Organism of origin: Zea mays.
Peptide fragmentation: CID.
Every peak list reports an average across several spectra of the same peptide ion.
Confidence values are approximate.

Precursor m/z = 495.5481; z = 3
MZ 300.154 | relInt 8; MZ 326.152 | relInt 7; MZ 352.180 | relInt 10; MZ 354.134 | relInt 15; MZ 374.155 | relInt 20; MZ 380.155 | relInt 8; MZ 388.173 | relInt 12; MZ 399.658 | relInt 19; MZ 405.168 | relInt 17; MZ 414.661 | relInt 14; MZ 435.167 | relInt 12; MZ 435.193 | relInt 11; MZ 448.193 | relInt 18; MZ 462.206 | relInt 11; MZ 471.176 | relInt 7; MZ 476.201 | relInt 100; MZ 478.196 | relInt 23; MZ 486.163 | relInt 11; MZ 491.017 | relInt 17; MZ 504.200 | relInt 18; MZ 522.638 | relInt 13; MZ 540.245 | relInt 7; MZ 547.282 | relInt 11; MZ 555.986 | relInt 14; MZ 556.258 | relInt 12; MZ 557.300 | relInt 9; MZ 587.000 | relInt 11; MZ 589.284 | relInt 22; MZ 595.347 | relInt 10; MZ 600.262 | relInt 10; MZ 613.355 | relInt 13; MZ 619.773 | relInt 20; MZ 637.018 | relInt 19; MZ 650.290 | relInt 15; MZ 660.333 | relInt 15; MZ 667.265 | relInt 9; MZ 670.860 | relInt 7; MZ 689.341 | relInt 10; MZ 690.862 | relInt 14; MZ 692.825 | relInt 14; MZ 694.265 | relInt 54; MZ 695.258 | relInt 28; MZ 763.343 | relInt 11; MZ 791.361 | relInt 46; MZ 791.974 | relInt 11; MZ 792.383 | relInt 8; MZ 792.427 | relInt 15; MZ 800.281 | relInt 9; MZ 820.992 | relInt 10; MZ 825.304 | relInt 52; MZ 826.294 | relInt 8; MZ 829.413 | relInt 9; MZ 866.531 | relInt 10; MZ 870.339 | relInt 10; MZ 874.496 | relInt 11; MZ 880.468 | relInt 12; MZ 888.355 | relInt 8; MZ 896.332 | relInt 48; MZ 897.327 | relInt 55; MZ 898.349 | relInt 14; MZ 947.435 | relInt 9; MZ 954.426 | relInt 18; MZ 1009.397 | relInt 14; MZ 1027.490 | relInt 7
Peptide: DMFHYMALADDR
Certainty: very high
Mods: none | Formula: C64H93N17O20S2 | Calculated mass: 1483.6224 Da | Explained intensity: 48% | Cleavages seen: 7 of 11
What each peak is: 476.201 y4; 897.327 b7 isotope; 694.265 b5; 825.304 b6; 896.332 b7; 791.361 y7; 695.258 b5 isotope; 589.284 y5; 619.773 y10²⁺; 954.426 y8; 448.193 internal-FHY; 405.168 y3; 660.333 y6; 1009.397 b8; 826.294 b6 isotope; 300.154 internal-LAD